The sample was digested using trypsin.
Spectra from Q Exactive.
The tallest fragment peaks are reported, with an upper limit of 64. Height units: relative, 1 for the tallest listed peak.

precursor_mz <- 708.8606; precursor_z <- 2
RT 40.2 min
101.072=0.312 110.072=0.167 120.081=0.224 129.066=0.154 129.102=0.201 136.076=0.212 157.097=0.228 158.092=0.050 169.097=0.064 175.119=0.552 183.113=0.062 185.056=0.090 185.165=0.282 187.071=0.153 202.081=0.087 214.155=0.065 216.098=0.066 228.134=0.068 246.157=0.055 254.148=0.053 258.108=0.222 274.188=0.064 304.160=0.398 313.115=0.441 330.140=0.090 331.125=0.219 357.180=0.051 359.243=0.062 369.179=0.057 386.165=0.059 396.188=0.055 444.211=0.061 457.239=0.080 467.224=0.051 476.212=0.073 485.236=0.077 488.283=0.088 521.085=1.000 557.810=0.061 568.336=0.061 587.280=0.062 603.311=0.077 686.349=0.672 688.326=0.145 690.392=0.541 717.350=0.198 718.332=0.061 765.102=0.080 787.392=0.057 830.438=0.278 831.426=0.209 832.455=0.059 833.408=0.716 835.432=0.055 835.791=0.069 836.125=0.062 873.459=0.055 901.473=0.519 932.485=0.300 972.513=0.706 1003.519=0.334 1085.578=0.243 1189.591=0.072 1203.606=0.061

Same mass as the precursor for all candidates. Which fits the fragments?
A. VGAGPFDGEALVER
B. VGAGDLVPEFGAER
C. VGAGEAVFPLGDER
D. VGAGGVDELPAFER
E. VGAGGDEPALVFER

Option: C; peptide: VGAGEAVFPLGDER. How many b and y ions match? 5 for A, 5 for B, 11 for C, 5 for D and 5 for E.

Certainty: near certain
Ions assigned:
175.119,y1 +R
304.160,y2 +E
476.212,y4 +GD
686.349,y6 +PL
833.408,y7 +F
932.485,y8 +V
1003.519,y9 +A
1189.591,y11 +GE
157.097,b2 +VG
228.134,b3 +A
485.236,b6 +GEA
158.092,y1-17
396.188,b5-18
467.224,b6-18
129.102,a2
457.239,a6
258.108,AGE internal
357.180,GEAV internal
120.081,immonium F